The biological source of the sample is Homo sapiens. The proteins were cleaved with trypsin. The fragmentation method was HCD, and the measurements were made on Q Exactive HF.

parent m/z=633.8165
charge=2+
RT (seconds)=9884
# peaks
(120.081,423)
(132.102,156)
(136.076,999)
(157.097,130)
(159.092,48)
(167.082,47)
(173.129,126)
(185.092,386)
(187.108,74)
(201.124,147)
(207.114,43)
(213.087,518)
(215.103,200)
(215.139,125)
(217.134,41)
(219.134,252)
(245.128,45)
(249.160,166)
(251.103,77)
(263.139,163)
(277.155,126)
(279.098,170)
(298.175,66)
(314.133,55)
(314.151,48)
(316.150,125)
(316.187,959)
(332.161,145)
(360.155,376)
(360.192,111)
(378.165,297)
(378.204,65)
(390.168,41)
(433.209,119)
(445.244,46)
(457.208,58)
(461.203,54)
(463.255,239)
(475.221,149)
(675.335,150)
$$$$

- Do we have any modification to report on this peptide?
  Nope.

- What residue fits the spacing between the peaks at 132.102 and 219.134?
  A gap of 87.032 fits serine (S), residue mass 87.032.

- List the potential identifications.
  VDYLTPDFPSL
ID confidence: confident, 99%

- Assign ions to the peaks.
  132.10 is y1 | 219.13 is y2 | 316.19 is y3 | 463.26 is y4 | 675.34 is y6 | 215.10 is b2 | 378.17 is b3 | 201.12 is y2-H2O | 298.18 is y3-H2O | 445.24 is y4-H2O | 360.16 is b3-H2O | 187.11 is a2 | 157.10 is internal PS-CO | 167.08 is internal PS-H2O | 185.09 is internal PS | 213.09 is internal PD | 215.14 is internal LT | 217.13 is internal FP-CO | 245.13 is internal FP | 249.16 is internal YL-CO | 251.10 is internal DY-CO | 277.16 is internal YL | 279.10 is internal DY | 314.13 is internal TPD | 314.15 is internal FPS-H2O | 332.16 is internal FPS | 360.19 is internal YLT-H2O | 378.20 is internal YLT | 457.21 is internal PDFP | 461.20 is internal TPDF | 120.08 is Imm-F | 136.08 is Imm-Y